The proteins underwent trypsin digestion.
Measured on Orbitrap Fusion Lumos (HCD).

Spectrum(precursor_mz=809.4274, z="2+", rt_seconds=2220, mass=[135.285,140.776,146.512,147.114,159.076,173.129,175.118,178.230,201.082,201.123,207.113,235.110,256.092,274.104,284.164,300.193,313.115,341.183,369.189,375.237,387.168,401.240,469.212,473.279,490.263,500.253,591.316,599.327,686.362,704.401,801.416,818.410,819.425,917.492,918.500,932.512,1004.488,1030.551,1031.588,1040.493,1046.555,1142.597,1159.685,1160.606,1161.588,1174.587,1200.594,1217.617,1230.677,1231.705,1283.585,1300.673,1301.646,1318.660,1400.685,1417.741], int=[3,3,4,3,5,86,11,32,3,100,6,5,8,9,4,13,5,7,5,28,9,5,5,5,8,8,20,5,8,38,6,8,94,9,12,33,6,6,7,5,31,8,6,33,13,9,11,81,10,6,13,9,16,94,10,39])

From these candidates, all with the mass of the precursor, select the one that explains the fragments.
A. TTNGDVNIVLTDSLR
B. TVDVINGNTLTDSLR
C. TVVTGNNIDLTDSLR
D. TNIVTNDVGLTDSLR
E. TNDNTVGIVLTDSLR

The answer is C.

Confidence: 99%
Identified fragments:
159.076	int. TG
173.129	a2
175.118	y1
201.123	b2
300.193	b3
375.237	y3
401.240	b4
490.263	y4
591.316	y5
686.362	b7
704.401	y6
801.416	y7-H2O
819.425	y7
932.512	y8
1046.555	y9
1142.597	y10-H2O
1160.606	y10
1200.594	y11-NH3
1217.617	y11
1300.673	y12-H2O
1301.646	y12-NH3
1318.660	y12
1400.685	y13-NH3
1417.741	y13